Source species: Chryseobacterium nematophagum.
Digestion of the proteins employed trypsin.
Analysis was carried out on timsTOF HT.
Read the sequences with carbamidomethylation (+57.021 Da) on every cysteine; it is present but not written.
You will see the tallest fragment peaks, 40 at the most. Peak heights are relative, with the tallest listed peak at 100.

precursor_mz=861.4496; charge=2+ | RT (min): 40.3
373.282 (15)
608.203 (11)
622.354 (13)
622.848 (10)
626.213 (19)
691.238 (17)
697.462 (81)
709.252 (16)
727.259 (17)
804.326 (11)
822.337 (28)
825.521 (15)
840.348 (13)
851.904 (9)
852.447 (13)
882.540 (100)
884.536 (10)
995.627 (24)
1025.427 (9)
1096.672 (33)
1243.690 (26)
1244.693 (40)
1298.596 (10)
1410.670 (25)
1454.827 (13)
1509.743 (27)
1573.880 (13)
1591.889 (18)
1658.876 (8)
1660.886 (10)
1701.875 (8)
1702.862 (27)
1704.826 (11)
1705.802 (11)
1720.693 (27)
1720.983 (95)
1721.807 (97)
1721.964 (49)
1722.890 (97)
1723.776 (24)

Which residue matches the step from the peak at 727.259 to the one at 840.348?
They sit 113.089 apart, and that matches leucine or isoleucine (L/I) (residue mass 113.084).

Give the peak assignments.
y3 (373.28); y6 (697.46); y7 (825.52); y8 (882.54); y9 (995.63); y10 (1096.67); y11^2+ (622.35); b5 (626.21); b6 (727.26); b7 (840.35); b9 (1025.43); b5-18 (608.20); b6-18 (709.25); b7-18 (822.34); parent-18^2+ (852.45)

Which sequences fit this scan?
EGYEM[Oxidation]TIGQPQVILK, confident, 99%

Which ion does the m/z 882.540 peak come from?
m/z 882.540 is due to y8, that is, the last 8 residues (GQPQVILK), charge 1+.

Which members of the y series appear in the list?
y3, y6, y7, y8, y9, y10 and y11.

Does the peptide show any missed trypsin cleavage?
None were missed.

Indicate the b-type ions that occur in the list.
b5, b6, b7 and b9.